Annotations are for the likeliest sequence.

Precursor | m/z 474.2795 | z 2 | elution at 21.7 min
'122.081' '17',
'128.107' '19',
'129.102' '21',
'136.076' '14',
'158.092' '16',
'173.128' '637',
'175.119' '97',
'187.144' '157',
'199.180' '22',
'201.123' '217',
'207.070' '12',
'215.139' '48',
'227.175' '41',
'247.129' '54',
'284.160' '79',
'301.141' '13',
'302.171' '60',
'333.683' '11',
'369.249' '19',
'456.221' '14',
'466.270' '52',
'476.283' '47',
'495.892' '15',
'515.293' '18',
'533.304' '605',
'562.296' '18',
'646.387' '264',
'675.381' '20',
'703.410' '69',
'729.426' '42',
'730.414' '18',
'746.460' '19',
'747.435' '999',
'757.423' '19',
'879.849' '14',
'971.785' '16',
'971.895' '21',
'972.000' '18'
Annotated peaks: 175.119 y1+ +R, 476.283 y4+ +STL, 533.304 y5+ +G, 646.387 y6+ +I, 747.435 y7+ +T, 201.123 b2+ +TV, 302.171 b3+ +T, 158.092 y1-NH3+, 515.293 y5-H2O+, 729.426 y7-H2O+, 730.414 y7-NH3+, 284.160 b3-H2O+, 173.128 a2+, 187.144 int. TI-CO, 215.139 int. TI
Rank 1: TVTIGSTLR (near certain)
Elemental formula: C40H74N12O14; Calculated mass: 946.5447 Da; Mass error: -0.3 ppm; Matched intensity: 86%; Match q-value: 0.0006; Organism: Spironucleus salmonicida; Neutral mass: 946.544 Da; Order taken from the database: T1-V2, S6-L8

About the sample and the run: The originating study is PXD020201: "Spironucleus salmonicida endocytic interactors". Sample species: Spironucleus salmonicida. Native anti-HA co-immunoprecipitation from wild-type and HA-CHC transgenic S. salmonicida trophozoites without cross-linking; SDS-PAGE, Instant blue staining, in-gel trypsin digestion; label-free LC-MS/MS on Orbitrap Fusion Lumos; Scaffold spectral-count filtering. Conditions of this sample: extract: native anti-HA co-immunoprecipitation eluate. The digesting enzyme was trypsin. Instrument = Orbitrap Fusion Lumos.